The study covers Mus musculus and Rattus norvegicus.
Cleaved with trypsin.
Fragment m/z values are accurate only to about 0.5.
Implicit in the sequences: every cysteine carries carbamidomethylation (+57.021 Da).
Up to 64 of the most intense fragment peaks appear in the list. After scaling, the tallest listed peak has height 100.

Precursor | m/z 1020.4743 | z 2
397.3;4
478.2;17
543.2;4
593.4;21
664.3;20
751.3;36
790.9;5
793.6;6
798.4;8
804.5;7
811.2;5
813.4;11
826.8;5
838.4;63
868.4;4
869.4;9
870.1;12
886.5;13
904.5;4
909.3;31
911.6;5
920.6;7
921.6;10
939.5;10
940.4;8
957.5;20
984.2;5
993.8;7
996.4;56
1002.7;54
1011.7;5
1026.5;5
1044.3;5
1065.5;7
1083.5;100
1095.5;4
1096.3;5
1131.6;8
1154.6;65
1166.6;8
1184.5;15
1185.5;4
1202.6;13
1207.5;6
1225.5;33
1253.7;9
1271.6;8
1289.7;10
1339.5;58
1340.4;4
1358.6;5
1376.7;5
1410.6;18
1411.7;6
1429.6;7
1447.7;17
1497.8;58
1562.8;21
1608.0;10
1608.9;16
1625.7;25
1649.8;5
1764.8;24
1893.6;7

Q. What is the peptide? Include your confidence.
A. LSTIQSANAASSASSADSDEK 0.99

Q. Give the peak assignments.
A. [(397.3, "b4-H2O"), (478.2, "y4"), (593.4, "y5"), (664.3, "y6"), (751.3, "y7"), (798.4, "b8-NH3"), (804.5, "y17-H2O++"), (813.4, "y17++"), (838.4, "y8"), (868.4, "b9-H2O"), (869.4, "b9-NH3"), (870.1, "y18++"), (886.5, "b9"), (909.3, "y9"), (911.6, "y19-H2O++"), (920.6, "y19++"), (939.5, "b10-H2O"), (957.5, "b10"), (996.4, "y10"), (1011.7, "prec-H2O++"), (1026.5, "b11-H2O"), (1065.5, "y11-H2O"), (1083.5, "y11"), (1131.6, "b12"), (1154.6, "y12"), (1184.5, "b13-H2O"), (1202.6, "b13"), (1207.5, "y13-H2O"), (1225.5, "y13"), (1271.6, "b14-H2O"), (1289.7, "b14"), (1339.5, "y14"), (1340.4, "y14 M+1"), (1358.6, "b15-H2O"), (1376.7, "b15"), (1410.6, "y15"), (1411.7, "y15 M+1"), (1429.6, "b16-H2O"), (1447.7, "b16"), (1497.8, "y16"), (1562.8, "b17"), (1625.7, "y17"), (1649.8, "b18"), (1764.8, "b19")]

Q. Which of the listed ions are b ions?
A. b9, b10, b12, b13, b14, b15, b16, b17, b18 and b19.

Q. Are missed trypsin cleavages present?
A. None present.